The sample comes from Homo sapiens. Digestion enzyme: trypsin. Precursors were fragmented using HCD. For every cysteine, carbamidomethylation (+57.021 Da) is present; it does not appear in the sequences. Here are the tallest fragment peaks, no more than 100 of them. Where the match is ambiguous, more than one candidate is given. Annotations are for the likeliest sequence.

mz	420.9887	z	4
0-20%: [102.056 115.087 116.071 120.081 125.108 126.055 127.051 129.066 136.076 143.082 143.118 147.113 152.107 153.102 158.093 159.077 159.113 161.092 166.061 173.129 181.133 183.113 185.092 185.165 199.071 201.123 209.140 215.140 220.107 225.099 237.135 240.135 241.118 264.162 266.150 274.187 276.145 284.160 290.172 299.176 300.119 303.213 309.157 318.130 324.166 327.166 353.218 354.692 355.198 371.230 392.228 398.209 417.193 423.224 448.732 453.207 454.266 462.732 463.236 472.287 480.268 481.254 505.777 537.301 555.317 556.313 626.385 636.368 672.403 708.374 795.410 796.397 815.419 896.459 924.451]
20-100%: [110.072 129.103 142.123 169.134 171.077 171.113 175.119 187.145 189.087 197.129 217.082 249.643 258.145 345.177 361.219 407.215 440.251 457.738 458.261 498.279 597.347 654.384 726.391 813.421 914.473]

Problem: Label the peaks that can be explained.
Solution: 175.119 = y1+ +R; 274.187 = y2+ +V; 361.219 = y3+ +S; 498.279 = y4+ +H; 249.643 = y4++; 597.347 = y5+ +V; 299.176 = y5++; 726.391 = y6+ +E; 813.421 = y7+ +S; 407.215 = y7++; 914.473 = y8+ +T; 457.738 = y8++; 258.145 = b2+ +KE; 371.230 = b3+ +L; 458.261 = b4+ +S; 555.317 = b5+ +P; 654.384 = b6+ +V; 158.093 = y1-NH3+; 480.268 = y4-H2O+; 481.254 = y4-NH3+; 290.172 = y5-H2O++; 708.374 = y6-H2O+; 354.692 = y6-H2O++; 795.410 = y7-H2O+; 796.397 = y7-NH3+; 398.209 = y7-H2O++; 896.459 = y8-H2O+; 448.732 = y8-H2O++; 240.135 = b2-H2O+; 241.118 = b2-NH3+; 353.218 = b3-H2O+; 440.251 = b4-H2O+; 537.301 = b5-H2O+; 636.368 = b6-H2O+; 626.385 = a6+; 161.092 = TS-CO internal; 169.134 = PV-CO internal; 171.077 = TS-H2O internal; 173.129 = LS-CO internal; 183.113 = LS-H2O internal; 185.092 = SP internal; 187.145 = LT-CO internal; 189.087 = TS internal; 197.129 = PV internal; 199.071 = SE-H2O internal; 201.123 = LS internal; 209.140 = VH-CO internal; 215.140 = LT internal; 217.082 = SE internal; 225.099 = HS internal; 237.135 = VH internal; 266.150 = SPV-H2O internal; 284.160 = SPV internal; 300.119 = TSE-H2O internal; 318.130 = TSE internal; 324.166 = VHS internal; 453.207 = SEVH internal; 102.056 = imm. E; 110.072 = imm. H

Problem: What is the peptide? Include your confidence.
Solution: KELSPVLTSEVHSVR, probability 99%

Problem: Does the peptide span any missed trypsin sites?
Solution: Missed sites: 1, after K1.

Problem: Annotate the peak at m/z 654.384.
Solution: At m/z 654.384: b6+, corresponding to the first 6 residues (KELSPV), charge 1+.

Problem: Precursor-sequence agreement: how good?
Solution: With a calculated m/z of 420.9874, the error comes to +3.0 ppm.

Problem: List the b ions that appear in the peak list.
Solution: b2, b3, b4, b5 and b6.